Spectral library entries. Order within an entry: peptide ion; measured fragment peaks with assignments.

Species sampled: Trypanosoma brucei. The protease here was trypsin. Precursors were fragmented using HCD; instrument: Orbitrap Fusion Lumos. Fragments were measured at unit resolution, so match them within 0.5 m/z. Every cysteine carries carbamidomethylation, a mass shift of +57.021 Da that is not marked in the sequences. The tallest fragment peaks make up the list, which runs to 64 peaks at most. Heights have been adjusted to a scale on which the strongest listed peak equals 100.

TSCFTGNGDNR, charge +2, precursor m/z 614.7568
	116.1 8
	120.2 12 <immonium F>
	129.1 12
	133.1 68
	143.1 10
	158.1 12 <y1-17>
	161.1 26 <a2>
	171.1 8 <b2-18>
	175.2 19 <y1>
	189.1 18 <b2>
	226.2 11
	235.2 11
	240.1 17
	244.3 71
	245.2 9
	248.1 10
	249.1 7
	258.2 12
	272.2 41 <y2-17>
	273.2 6
	280.1 33
	281.1 7
	284.2 6
	287.1 6
	289.2 67 <y2>
	290.2 7
	308.1 9
	331.2 20 <b3-18>
	343.2 10
	349.2 10 <b3>
	371.2 6
	391.2 5
	404.2 5 <y3>
	405.2 5
	409.2 9
	440.3 6
	442.3 6
	458.2 7
	461.2 15 <y4>
	502.7 5
	511.6 6
	512.4 7
	520.5 5
	541.3 6
	575.3 13 <y5>
	579.3 5 <b5-18>
	596.3 7
	597.3 15 <b5>
	605.6 6
	632.3 64 <y6>
	633.3 17 <y6+i>
	715.4 8 <y7-18>
	716.4 13 <y7-17>
	733.4 100 <y7>
	734.4 34 <y7+i>
	862.4 6 <y8-18>
	863.5 9 <y8-17>
	880.5 65 <y8>
	881.5 29 <y8+i>
	993.5 5
	1023.5 6 <y9-17>
	1040.5 28 <y9>
	1041.5 14 <y9+i>
	1090.6 5
Probability: 99%